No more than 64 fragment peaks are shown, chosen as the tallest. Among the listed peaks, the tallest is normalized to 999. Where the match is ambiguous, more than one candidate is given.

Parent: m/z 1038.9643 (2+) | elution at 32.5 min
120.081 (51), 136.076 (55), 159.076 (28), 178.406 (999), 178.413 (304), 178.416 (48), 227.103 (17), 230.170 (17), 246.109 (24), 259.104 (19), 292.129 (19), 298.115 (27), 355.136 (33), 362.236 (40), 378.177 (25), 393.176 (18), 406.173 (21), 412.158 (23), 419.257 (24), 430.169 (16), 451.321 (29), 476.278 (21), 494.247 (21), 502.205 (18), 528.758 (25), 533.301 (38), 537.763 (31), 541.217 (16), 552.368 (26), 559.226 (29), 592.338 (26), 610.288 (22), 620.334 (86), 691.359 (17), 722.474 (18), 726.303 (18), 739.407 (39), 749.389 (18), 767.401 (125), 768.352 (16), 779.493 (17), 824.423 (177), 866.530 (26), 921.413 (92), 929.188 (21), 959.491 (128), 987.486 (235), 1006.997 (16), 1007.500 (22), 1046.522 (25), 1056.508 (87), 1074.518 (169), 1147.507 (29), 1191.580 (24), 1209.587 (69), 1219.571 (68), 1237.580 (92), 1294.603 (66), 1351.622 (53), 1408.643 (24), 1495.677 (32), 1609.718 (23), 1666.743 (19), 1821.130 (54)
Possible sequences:
- (+304.21)-GGGGSFGYSYGGGSGGGFSAS (very high)
Modifications: a TMTpro tag on the N-terminus | Molecular formula: C84[13C]7H126N22[15N]2O32 | Calculated mass: 2075.9146 Da | Error: -0.2 ppm | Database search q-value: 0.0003 | Protein match: Keratin, type I cytoskeletal 9 (KRT9, P35527) | Species: Homo sapiens | Neutral mass: 2075.914 Da | Cleavage: one end was not made by the enzyme
Peak labels:
726.303  y9
362.236  b1
419.257  b2
476.278  b3
533.301  b4
620.334  b5
767.401  b6
824.423  b7
987.486  b8
1074.518  b9
1237.580  b10
1294.603  b11
1351.622  b12
1408.643  b13
1495.677  b14
1609.718  b16
1666.743  b17
159.076  y2-H2O
246.109  y3-H2O
393.176  y4-H2O
749.389  b6-H2O
1056.508  b9-H2O
1219.571  b10-H2O
592.338  a5
739.407  a6
959.491  a8
1046.522  a9
1209.587  a10
259.104  GGGS internal
292.129  GSF internal
120.081  imm. F
136.076  imm. Y

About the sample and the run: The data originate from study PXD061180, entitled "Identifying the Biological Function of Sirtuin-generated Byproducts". Source species: Homo sapiens. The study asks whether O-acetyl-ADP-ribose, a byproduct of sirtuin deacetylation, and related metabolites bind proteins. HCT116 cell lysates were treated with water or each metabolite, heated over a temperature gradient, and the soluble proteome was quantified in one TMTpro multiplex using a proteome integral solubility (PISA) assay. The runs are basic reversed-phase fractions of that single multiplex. Conditions of this sample: strain: HCT116; material: cell lysate; extract: soluble fraction after 48-58 °C heat gradient; multiplexed treatments: water control, O-acetyl-ADP-ribose, ADP-ribose, nicotinamide, NAD, AMP (1 mM each). Digestion of the proteins employed trypsin. The mass spectrometer used was Orbitrap Fusion Lumos, with HCD as the fragmentation method.